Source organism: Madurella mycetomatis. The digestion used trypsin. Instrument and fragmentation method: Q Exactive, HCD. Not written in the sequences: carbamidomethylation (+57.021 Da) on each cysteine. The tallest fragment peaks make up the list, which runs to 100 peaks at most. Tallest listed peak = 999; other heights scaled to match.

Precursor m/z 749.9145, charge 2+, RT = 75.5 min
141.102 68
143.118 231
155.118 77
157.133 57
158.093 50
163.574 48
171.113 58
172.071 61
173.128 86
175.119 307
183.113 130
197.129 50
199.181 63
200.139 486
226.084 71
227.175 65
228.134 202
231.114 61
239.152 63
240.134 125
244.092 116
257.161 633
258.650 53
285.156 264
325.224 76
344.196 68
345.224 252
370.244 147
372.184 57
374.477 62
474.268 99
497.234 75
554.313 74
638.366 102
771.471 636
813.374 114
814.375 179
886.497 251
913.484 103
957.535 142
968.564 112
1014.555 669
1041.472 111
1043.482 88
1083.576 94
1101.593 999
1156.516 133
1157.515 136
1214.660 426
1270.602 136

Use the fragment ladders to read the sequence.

At charge 2+, a precursor m/z of 749.9145 gives a neutral mass of 1497.814 Da.

Starting from water plus a proton (19.018), the y series reads from the C-terminus:
y1 175.119: +156.101 = R
y3 345.224: +170.105 = a gap that may be A + V, or G + L/I (this step gives no order)
y4 474.268: +129.044 = E
y ion 771.471: +297.203 = an unread stretch
y ion 886.497: +115.026 = D
y ion 957.535: +71.038 = A
y ion 1014.555: +57.020 = G
y ion 1101.593: +87.038 = S
y ion 1214.660: +113.067 = L/I
What is left from the last y ion to MH+: 284.16 = a gap that may be Q + R (this step gives no order)

Here is the b series, read from the N-terminus and starting from a proton (1.007):
b ion 172.071: +171.064 = a gap that may be G + N (this step gives no order)
b ion 285.156: +113.085 = L/I

What the steps support is {171.064}LLSGAD{297.203}E{170.105}R; they leave the rest open. I and L are not distinguished.

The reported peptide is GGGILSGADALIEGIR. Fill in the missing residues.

171.064: GGG, 171.064 by calculation
297.203: ALI, 297.205 by calculation
170.105: GI, 170.106 by calculation
The whole peptide comes to 1497.815 Da, against 1497.814 measured.

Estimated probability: 99%
Ions assigned: 143.118 GI-CO internal, 158.093 y_1-NH3, 171.113 GI internal, 172.071 b_3, 175.119 y_1, 199.181 IL-CO internal, 227.175 IL internal, 228.134 GGI internal, 244.092 GAD internal, 257.161 a_4, 285.156 b_4, 345.224 y_3, 474.268 y_4, 771.471 y_7, 886.497 y_8, 957.535 y_9, 1014.555 y_10, 1083.576 y_11-H2O, 1101.593 y_11, 1214.660 y_12